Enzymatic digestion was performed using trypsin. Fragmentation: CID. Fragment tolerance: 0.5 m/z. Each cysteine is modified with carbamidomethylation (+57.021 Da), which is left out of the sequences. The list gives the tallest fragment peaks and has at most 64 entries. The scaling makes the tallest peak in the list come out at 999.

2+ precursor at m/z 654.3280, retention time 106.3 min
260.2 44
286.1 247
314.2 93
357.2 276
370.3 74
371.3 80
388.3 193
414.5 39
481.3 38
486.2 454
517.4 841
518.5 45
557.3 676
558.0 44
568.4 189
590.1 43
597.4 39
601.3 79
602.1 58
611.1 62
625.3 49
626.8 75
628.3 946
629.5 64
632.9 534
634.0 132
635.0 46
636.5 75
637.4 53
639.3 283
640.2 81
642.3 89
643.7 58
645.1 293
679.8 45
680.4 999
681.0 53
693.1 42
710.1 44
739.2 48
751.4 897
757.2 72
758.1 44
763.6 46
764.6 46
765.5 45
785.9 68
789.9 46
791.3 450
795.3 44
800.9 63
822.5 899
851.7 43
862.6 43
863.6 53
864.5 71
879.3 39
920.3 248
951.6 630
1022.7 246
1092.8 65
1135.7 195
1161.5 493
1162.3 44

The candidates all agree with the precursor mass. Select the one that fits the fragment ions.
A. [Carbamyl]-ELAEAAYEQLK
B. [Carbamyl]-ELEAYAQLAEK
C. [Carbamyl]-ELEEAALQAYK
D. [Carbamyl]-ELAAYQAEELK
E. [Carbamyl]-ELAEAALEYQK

A, i.e. [Carbamyl]-ELAEAAYEQLK. b and y ions matched in the spectrum: 18 for A, 7 for B, 7 for C, 10 for D and 13 for E.

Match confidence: fairly high, 90%
Fragment assignments:
y2: 260.2
b2: 286.1
b3: 357.2
y3-H2O: 370.3
y3-NH3: 371.3
y3: 388.3
b4: 486.2
y4: 517.4
y4 iso1: 518.5
b5: 557.3
y10^2: 568.4
b6: 628.3
b6 iso1: 629.5
y5: 680.4
y6: 751.4
b7: 791.3
y7: 822.5
b8: 920.3
y8: 951.6
y9: 1022.7
y10: 1135.7
b10: 1161.5